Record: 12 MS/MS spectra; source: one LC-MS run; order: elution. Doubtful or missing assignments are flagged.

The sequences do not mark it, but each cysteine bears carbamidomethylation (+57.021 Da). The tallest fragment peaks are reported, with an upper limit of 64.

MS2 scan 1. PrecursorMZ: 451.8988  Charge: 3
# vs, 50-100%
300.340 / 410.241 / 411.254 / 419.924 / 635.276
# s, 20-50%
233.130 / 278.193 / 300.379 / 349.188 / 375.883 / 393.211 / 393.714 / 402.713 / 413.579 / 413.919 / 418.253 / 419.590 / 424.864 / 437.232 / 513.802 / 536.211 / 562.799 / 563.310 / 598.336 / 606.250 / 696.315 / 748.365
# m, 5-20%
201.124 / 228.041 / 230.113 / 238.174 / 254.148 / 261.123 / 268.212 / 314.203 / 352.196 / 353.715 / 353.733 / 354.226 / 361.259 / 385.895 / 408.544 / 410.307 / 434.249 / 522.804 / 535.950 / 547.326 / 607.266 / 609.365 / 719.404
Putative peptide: TQSVR[+6.0201]S[+79.9663]PTPYK[+4.0251]
How sure: 25%
Competing matches: TQS[+79.9663]VR[+6.0201]SPTPYK[+4.0251] (5%); something unlisted (70%)
The doubt is over which residue is modified.
Peak labels (best match): 230.113 [b2], 314.203 [y2], 411.254 [y3], 513.802 [y9-H3PO4^2+], 562.799 [y9^2+], 609.365 [y5]

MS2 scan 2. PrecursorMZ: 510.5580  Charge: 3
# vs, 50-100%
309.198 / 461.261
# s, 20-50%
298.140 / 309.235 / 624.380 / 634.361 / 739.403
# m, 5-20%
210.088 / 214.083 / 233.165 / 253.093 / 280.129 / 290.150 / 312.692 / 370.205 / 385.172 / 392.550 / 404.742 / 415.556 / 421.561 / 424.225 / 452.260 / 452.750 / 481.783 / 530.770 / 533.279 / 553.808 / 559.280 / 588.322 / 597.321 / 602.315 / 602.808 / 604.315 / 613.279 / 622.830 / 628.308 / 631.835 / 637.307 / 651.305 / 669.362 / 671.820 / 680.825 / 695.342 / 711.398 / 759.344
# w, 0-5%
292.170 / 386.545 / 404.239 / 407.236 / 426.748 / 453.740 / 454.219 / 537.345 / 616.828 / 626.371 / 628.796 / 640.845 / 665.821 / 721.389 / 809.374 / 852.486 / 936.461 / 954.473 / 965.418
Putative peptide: ASS[+79.9663]SGPR[+6.0201]S[+79.9663]PLDQR[+6.0201]
How sure: 85%
Competing matches: AS[+79.9663]SSGPR[+6.0201]S[+79.9663]PLDQR[+6.0201] (15%)
The doubt is over which residue is modified.
Peak labels (best match): 292.170 [y2-NH3], 309.198 [y2], 424.225 [y3], 481.783 [y8-H3PO4^2+], 530.770 [y8^2+], 553.808 [y10-H3PO4^2+], 559.280 [y9^2+], 634.361 [y5], 637.307 [y11-H3PO4^2+], 680.825 [y12-H3PO4^2+]

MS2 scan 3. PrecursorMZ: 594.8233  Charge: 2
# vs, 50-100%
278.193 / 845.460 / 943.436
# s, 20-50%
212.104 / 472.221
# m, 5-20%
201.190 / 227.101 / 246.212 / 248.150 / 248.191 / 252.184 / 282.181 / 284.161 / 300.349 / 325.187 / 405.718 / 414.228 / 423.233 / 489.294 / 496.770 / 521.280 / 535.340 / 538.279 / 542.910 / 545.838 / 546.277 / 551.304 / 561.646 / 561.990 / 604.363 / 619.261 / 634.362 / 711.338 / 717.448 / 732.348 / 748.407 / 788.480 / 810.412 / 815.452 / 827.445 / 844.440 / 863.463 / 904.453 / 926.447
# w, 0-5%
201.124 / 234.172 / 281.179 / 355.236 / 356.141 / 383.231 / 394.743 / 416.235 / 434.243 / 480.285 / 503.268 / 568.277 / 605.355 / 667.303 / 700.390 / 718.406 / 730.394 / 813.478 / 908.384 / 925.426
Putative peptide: IK[+4.0251]PNLSSS[+79.9663]PR[+6.0201]
How sure: 95%
Peak labels: 201.124 [int. LS], 212.104 [int. PN], 246.212 [b2], 278.193 [y2], 325.187 [int. PNL], 423.233 [y8-H3PO4^2+], 434.243 [y4-H3PO4], 472.221 [y8^2+], 489.294 [y9-H3PO4^2+], 521.280 [y5-H3PO4], 538.279 [y9^2+], 545.838 [prec-H3PO4^2+], 619.261 [y5], 634.362 [y6-H3PO4], 732.348 [y6], 748.407 [y7-H3PO4], 813.478 [b8-H3PO4], 845.460 [y8-H3PO4], 925.426 [y8-H2O], 943.436 [y8]

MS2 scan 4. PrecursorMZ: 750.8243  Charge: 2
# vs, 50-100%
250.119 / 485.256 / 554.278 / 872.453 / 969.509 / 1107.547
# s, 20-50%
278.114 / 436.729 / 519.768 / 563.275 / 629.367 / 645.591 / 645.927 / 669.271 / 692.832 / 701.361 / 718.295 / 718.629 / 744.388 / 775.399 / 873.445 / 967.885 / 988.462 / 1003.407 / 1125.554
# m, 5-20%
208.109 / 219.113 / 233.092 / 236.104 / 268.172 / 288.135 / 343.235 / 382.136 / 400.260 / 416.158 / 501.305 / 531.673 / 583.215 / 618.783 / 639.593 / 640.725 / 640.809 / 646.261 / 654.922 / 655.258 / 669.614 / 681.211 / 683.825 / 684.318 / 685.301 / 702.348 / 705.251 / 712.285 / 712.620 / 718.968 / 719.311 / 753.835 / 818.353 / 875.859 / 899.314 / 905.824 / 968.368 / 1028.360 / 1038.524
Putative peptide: NYSS[+79.9663]PPPCHLSR[+6.0201]
How sure: 99%
Peak labels: 250.119 [a2], 268.172 [y2], 278.114 [b2], 436.729 [y7^2+], 485.256 [y8^2+], 519.768 [y9-H3PO4^2+], 775.399 [y6], 872.453 [y7], 969.509 [y8], 1038.524 [y9-H3PO4], 1125.554 [y10-H3PO4]

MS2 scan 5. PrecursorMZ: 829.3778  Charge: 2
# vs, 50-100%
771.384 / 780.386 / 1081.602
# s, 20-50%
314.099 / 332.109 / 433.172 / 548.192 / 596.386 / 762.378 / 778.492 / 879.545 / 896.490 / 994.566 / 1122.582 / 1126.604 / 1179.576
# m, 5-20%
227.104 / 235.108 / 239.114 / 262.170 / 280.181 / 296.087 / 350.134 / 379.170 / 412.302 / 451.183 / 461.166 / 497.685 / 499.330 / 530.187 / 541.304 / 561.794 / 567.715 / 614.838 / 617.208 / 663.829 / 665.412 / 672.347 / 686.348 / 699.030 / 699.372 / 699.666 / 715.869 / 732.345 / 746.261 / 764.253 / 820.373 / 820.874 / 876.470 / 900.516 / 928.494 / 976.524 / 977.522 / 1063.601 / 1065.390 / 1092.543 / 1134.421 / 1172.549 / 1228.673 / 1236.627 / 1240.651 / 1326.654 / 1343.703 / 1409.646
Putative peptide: ESDFSDTLS[+79.9663]PSK[+4.0251]EK[+4.0251]
How sure: 99%
Peak labels: 235.108 [int. FS], 262.170 [y2-H2O], 280.181 [y2], 314.099 [b3-H2O], 332.109 [b3], 350.134 [int. SDF], 412.302 [y3], 451.183 [int. FSDT], 461.166 [b4-H2O], 499.330 [y4], 541.304 [y10-H3PO4^2+], 596.386 [y5], 614.838 [y11-H3PO4^2+], 663.829 [y11^2+], 665.412 [y6-H3PO4], 672.347 [y12-H3PO4^2+], 715.869 [y13-H3PO4^2+], 778.492 [y7-H3PO4], 780.386 [prec-H3PO4^2+], 820.373 [prec-H2O^2+], 820.874 [prec-H2O^2+ iso1], 876.470 [y7], 879.545 [y8-H3PO4], 977.522 [y8], 994.566 [y9-H3PO4], 1081.602 [y10-H3PO4], 1092.543 [y9], 1179.576 [y10], 1228.673 [y11-H3PO4], 1326.654 [y11], 1343.703 [y12-H3PO4], 1409.646 [b13-H3PO4]

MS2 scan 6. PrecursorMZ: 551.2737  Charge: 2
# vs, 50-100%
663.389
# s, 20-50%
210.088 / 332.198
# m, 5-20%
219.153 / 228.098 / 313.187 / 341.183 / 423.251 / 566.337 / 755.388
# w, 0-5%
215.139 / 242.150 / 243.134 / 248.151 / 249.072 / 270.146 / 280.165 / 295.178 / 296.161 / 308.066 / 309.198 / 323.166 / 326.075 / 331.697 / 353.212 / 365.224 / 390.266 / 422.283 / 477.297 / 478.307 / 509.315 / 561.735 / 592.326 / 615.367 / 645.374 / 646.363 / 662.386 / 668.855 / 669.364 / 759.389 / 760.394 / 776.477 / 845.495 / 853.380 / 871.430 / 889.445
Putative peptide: ASS[+79.9663]LPGSLQR[+6.0201]
How sure: 85%
Competing matches: AS[+79.9663]SLPGSLQR[+6.0201] (15%)
The doubt is over which residue is modified.
Peak labels (best match): 228.098 [b3-H3PO4], 242.150 [int. LQ], 308.066 [b3-H2O], 309.198 [y2], 326.075 [b3], 332.198 [y6^2+], 341.183 [b4-H3PO4], 422.283 [y3], 423.251 [y8-H3PO4^2+], 509.315 [y4], 566.337 [y5], 645.374 [y6-H2O], 646.363 [y6-NH3], 663.389 [y6], 776.477 [y7], 845.495 [y8-H3PO4]

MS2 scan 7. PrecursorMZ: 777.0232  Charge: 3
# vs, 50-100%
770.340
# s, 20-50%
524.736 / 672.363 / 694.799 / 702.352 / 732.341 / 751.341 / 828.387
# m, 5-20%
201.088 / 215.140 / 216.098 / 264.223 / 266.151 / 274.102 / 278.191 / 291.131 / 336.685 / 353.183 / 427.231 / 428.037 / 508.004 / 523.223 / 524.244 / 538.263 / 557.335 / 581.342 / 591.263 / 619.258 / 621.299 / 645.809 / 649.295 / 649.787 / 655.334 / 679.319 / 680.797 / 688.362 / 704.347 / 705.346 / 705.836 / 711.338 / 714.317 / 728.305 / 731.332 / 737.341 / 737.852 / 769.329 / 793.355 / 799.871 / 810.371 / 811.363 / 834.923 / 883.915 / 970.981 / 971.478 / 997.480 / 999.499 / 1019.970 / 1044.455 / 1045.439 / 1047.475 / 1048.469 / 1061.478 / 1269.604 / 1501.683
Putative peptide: R[+6.0201]R[+6.0201]YS[+79.9663]DPPTYCLPPASGQTNG
How sure: 90%
Peak labels: 216.098 [int. TN], 266.151 [int. PPA], 274.102 [y3-NH3], 291.131 [y3], 336.685 [b5-H3PO4^2+], 353.183 [int. PPAS], 524.244 [b8-H2O^2+], 524.736 [b8-NH3^2+], 538.263 [int. PPASGQ], 557.335 [b4-H3PO4], 619.258 [int. PPTYC], 645.809 [b10-H3PO4^2+], 672.363 [b5-H3PO4], 694.799 [b10^2+], 702.352 [b11-H3PO4^2+], 731.332 [y8], 732.341 [int. PPTYCL], 751.341 [b11^2+], 770.340 [b5], 799.871 [b12^2+], 810.371 [y9-H2O], 811.363 [y9-NH3], 828.387 [y9], 834.923 [b14-H3PO4^2+], 883.915 [b14^2+], 970.981 [b17-H3PO4^2+], 971.478 [b17-H3PO4^2+ iso1], 1019.970 [b17^2+], 1047.475 [b8-H2O], 1048.469 [b8-NH3], 1061.478 [b18-H2O^2+], 1501.683 [b11]

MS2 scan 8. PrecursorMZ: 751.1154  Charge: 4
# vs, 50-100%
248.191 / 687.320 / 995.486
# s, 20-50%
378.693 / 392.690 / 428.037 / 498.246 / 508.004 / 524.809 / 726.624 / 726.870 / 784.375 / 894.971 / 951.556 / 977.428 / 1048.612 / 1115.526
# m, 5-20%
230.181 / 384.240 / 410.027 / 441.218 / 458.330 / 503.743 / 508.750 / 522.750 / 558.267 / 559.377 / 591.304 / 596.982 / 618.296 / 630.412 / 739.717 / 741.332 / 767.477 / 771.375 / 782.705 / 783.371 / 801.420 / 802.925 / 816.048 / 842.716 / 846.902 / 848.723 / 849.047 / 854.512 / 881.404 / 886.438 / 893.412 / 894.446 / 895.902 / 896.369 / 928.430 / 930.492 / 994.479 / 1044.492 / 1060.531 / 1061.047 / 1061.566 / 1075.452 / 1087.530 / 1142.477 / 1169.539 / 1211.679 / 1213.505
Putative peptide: YR[+6.0201]EYS[+79.9663]PPYAPSHQQYPPSHATPLPK[+4.0251]
How sure: 99%
Peak labels: 230.181 [y2-H2O], 248.191 [y2], 384.240 [y7^2+], 392.690 [b6-H3PO4^2+], 441.218 [b7-H3PO4^2+], 458.330 [y4], 522.750 [b8-H3PO4^2+], 524.809 [y10^2+], 558.267 [b9-H3PO4^2+], 559.377 [y5], 596.982 [y16^3+], 618.296 [b4], 630.412 [y6], 687.320 [b5-H3PO4], 726.624 [prec-H3PO4^4+], 726.870 [prec-H3PO4^4+ iso1], 739.717 [y20^3+], 741.332 [int. PSHQQY], 767.477 [y7], 784.375 [b6-H3PO4], 802.925 [y14^2+], 846.902 [b14-H3PO4^2+], 848.723 [b21^3+], 854.512 [y8], 894.971 [y16^2+], 895.902 [b14^2+], 928.430 [b15-H3PO4^2+], 930.492 [y17^2+], 951.556 [y9], 977.428 [b15^2+], 1044.492 [b8-H3PO4], 1048.612 [y10], 1060.531 [y19^2+], 1115.526 [b9-H3PO4], 1142.477 [b8], 1211.679 [y11], 1213.505 [b9]

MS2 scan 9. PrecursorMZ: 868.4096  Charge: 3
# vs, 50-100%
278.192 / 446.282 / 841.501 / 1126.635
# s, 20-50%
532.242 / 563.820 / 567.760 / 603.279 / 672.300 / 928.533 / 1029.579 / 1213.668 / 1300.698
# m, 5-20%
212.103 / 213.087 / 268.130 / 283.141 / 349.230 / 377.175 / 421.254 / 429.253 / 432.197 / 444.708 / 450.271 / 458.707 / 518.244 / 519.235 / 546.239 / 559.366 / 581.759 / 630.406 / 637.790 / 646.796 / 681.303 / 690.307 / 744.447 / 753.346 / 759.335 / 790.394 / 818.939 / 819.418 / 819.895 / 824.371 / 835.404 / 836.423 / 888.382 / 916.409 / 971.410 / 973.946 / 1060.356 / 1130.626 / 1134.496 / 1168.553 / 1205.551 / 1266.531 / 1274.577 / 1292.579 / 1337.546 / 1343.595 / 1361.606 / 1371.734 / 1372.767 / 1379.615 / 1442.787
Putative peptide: AS[+79.9663]PGHSPHYFAASSPTSPNALPPAR[+6.0201]
How sure: 60%
Competing matches: ASPGHS[+79.9663]PHYFAASSPTSPNALPPAR[+6.0201] (40%)
The doubt is over which residue is modified.
Peak labels (best match): 212.103 [int. PN], 283.141 [int. PNA], 349.230 [y3], 377.175 [b8-H3PO4^2+], 421.254 [y8^2+], 429.253 [y4-NH3], 432.197 [b5-H3PO4], 446.282 [y4], 458.707 [b9-H3PO4^2+], 519.235 [b6-H3PO4], 532.242 [b10-H3PO4^2+], 559.366 [y5], 563.820 [y11^2+], 567.760 [b11-H3PO4^2+], 603.279 [b12-H3PO4^2+], 630.406 [y6], 646.796 [b13-H3PO4^2+], 690.307 [b14-H3PO4^2+], 744.447 [y7], 753.346 [b8-H3PO4], 841.501 [y8], 916.409 [b9-H3PO4], 928.533 [y9], 973.946 [b20-H3PO4^2+], 1029.579 [y10], 1126.635 [y11], 1205.551 [b12-H3PO4], 1213.668 [y12], 1292.579 [b13-H3PO4], 1300.698 [y13], 1371.734 [y14], 1379.615 [b14-H3PO4]

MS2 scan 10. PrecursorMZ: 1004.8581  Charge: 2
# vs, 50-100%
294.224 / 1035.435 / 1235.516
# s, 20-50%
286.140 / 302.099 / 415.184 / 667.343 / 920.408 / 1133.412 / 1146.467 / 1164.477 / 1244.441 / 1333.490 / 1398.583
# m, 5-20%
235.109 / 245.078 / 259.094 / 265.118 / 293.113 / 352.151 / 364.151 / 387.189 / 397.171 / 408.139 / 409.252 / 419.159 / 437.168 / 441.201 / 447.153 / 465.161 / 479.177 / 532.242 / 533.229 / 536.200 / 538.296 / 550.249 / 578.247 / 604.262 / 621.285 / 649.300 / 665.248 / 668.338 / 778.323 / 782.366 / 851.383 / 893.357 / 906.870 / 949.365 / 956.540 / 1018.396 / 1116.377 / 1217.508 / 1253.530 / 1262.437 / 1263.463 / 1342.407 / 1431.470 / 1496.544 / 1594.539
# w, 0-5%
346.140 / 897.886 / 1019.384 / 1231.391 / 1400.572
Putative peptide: IGDEYAEDS[+79.9663]S[+79.9663]DEEDIR[+6.0201]
How sure: 99%
Peak labels: 235.109 [int. YA], 245.078 [int. DE], 259.094 [int. EE], 265.118 [int. EY-CO], 286.140 [b3], 293.113 [int. EY], 294.224 [y2], 302.099 [int. GDE], 346.140 [int. EYA-H2O], 364.151 [int. EYA], 387.189 [a4], 397.171 [b4-H2O], 408.139 [int. DEY], 409.252 [y3], 415.184 [b4], 465.161 [int. GDEY], 479.177 [int. DEYA], 538.296 [y4], 550.249 [a5], 578.247 [b5], 667.343 [y5], 778.323 [b7], 782.366 [y6], 851.383 [y7-H3PO4], 893.357 [b8], 949.365 [y7], 1018.396 [y8-H3PO4], 1133.412 [y9-H3PO4], 1231.391 [y9], 1333.490 [y11-H3PO4], 1431.470 [y11], 1496.544 [y12-H3PO4], 1594.539 [y12]

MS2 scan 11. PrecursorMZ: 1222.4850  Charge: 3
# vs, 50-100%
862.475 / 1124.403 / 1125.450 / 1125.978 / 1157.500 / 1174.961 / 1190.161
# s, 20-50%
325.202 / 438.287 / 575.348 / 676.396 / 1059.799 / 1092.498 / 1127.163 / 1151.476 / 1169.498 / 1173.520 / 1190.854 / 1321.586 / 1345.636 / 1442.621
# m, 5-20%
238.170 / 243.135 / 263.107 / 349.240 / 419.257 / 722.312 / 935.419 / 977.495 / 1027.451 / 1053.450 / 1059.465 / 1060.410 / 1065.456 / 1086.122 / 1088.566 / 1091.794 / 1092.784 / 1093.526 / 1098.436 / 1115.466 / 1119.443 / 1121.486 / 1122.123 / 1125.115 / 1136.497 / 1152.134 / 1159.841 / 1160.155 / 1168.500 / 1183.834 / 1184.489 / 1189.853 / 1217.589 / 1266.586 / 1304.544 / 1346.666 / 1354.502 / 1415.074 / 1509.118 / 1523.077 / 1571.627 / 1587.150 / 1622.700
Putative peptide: IALESEGR[+6.0201]PEEQM[+15.9949]ES[+79.9663]DNCS[+79.9663]GGDDDWTHLSSK[+4.0251]
How sure: 75%
Competing matches: IALES[+79.9663]EGR[+6.0201]PEEQM[+15.9949]ESDNCS[+79.9663]GGDDDWTHLSSK[+4.0251] (10%); IALES[+79.9663]EGR[+6.0201]PEEQM[+15.9949]ES[+79.9663]DNCSGGDDDWTHLSSK[+4.0251] (5%)
The doubt is over which residue is modified.
Peak labels (best match): 238.170 [y2], 325.202 [y3], 438.287 [y4], 575.348 [y5], 676.396 [y6], 862.475 [b8], 977.495 [y8], 1088.566 [b10], 1217.589 [b11], 1304.544 [y12-NH3], 1321.586 [y12]

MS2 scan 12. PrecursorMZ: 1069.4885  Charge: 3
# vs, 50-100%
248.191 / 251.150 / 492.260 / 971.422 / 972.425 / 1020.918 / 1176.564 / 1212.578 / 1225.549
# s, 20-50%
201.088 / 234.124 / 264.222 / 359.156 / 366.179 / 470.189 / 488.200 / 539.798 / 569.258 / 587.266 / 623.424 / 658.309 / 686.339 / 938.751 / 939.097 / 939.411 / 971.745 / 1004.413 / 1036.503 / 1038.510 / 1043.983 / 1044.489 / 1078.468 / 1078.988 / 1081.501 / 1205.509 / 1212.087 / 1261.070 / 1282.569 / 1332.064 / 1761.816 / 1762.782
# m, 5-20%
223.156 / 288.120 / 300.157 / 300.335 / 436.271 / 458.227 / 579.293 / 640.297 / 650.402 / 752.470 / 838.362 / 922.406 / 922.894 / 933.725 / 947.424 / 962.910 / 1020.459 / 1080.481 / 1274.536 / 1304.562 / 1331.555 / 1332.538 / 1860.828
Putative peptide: VSAEAEVAPVS[+79.9663]PEVTQEVVEEHCASPEDK[+4.0251]
How sure: 90%
Peak labels: 288.120 [int. SAE], 300.157 [int. AEV], 359.156 [int. TQE], 458.227 [b5], 492.260 [y4], 569.258 [b6-H2O], 579.293 [y5], 587.266 [b6], 686.339 [b7], 922.406 [y16-NH3^2+], 947.424 [y8], 1043.983 [y18^2+], 1044.489 [y18^2+ iso1], 1176.564 [y21-H3PO4^2+], 1205.509 [y10], 1212.087 [y22-H3PO4^2+], 1225.549 [y21^2+], 1261.070 [y22^2+], 1304.562 [y11], 1761.816 [y15], 1860.828 [y16]

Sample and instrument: The analysed material came from Homo sapiens. Experimental condition: strain: Jurkat (CD22BBz CAR clone) co-incubated with NALM6; material: cells; time: 15 min co-incubation; extract: phosphopeptides (TiO2 and Fe-NTA enrichment); fraction: high pH fraction 6. Peptides were produced with trypsin as the protease. MS instrument: Q Exactive HF-X | fragmentation: HCD.